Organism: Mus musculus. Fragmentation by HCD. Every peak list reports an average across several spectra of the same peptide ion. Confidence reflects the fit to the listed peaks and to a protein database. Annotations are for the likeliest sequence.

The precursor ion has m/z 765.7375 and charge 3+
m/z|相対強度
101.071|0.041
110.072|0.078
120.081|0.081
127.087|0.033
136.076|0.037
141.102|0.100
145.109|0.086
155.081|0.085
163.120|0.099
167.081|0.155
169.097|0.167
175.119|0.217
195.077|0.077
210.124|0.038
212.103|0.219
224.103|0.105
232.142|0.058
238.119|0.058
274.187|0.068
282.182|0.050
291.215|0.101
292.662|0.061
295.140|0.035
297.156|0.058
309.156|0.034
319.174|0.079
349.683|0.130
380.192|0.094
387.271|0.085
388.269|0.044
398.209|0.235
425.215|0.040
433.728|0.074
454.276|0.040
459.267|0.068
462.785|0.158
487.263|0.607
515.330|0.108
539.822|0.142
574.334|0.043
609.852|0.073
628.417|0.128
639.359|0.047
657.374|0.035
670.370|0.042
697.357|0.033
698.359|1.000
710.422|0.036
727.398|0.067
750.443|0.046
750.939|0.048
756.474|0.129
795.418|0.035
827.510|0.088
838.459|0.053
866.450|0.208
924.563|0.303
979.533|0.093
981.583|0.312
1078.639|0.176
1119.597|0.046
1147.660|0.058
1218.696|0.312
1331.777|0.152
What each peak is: 175.119: y1, 274.187: y2, 387.271: y3, 515.330: y4, 628.417: y5, 756.474: y6, 827.510: y7, 924.563: y8, 462.785: y8++, 981.583: y9, 1078.639: y10, 539.822: y10++, 232.142: b1, 319.174: b2, 487.263: b4, 698.359: b6, 795.418: b7, 866.450: b8, 979.533: b9, 454.276: y8-NH3++, 1147.660: y11-H3PO4, 574.334: y11-H3PO4++, 1218.696: y12-H3PO4, 609.852: y12-H3PO4++, 1331.777: y13-H3PO4, 750.443: y15-H3PO4++, 1119.597: b11-H3PO4, 459.267: a4, 670.370: a6, 838.459: a8, 127.087: internal PG-CO, 141.102: internal PA-CO, 155.081: internal PG, 169.097: internal PA, 212.103: internal PN, 282.182: internal PAL, 297.156: internal PAQ, 309.156: internal PNP, 380.192: internal PAPN, 101.071: imm Q, 145.109: whole tag, 388.269: y3 isotope, 750.939: y15-H3PO4++ isotope
Candidates, best first:
1. [iTRAQ4plex]-SSPAPNPALAS[Phospho]PGPAQLQLVR 0.99
Theoretical neutral mass: 2294.1906 Da; Intensity explained: 79%; Protein match: KN motif and ankyrin repeat domain-containing protein 3 (Kank3, Q9Z1P7); Residues: 166-186; Species: Mus musculus